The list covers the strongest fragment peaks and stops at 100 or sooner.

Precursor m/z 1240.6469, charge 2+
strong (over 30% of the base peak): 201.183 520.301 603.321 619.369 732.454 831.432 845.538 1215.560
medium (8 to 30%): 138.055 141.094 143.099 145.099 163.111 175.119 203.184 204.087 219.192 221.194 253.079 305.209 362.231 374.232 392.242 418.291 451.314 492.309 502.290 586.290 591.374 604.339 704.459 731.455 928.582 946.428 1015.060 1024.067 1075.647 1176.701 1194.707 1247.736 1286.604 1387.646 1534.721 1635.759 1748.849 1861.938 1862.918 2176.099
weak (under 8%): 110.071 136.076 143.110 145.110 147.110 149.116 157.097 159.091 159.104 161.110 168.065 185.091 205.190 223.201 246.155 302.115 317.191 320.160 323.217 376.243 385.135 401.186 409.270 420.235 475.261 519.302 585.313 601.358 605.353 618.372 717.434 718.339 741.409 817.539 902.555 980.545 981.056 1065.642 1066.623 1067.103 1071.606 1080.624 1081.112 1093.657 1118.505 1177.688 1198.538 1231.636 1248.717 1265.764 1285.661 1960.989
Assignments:
y1 175.119
y2 246.155
y3 317.191
y5 475.261
y6 603.321
y7 718.339
y8 831.432
y11 1118.505
y12 1215.560
y13 1286.604
y14 1387.646
y15 1534.721
y16 1635.759
y17 1748.849
y18 1861.938
y19 1960.989
b1 392.242
b2 520.301
b3 619.369
b4 732.454
b5 845.538
b7 1093.657
b8 1194.707
y6-18 585.313
y6-17 586.290
y12-17 1198.538
b2-18 502.290
b3-18 601.358
b6-18 928.582
b7-18 1075.647
b8-18 1176.701
b8-17 1177.688
b9-18 1247.736
b9-17 1248.717
a2 492.309
a3 591.374
a4 704.459
a5 817.539
precursor-18(2+) 1231.636
FTA internal 320.160
PGDD internal 385.135
Proposed peptide: (+304.21)-SQVILTFTAPGDDLDQGTAAR
Match probability: 0.99
Modified residues: an iTRAQ 8-plex tag on the N-terminus | Theoretical neutral mass: 2479.2861 Da | Error: -2.8 ppm | Explained intensity: 62% | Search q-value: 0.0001 | Taxon: Penaeus vannamei | Peptide ends: one end was not made by the enzyme | Order taken from the database: G11-D13, G17-T18

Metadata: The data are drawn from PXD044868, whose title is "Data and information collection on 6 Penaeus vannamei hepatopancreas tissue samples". The sample under study is from Penaeus vannamei. Digestion of the proteins employed trypsin. The spectra were recorded on Q Exactive HF.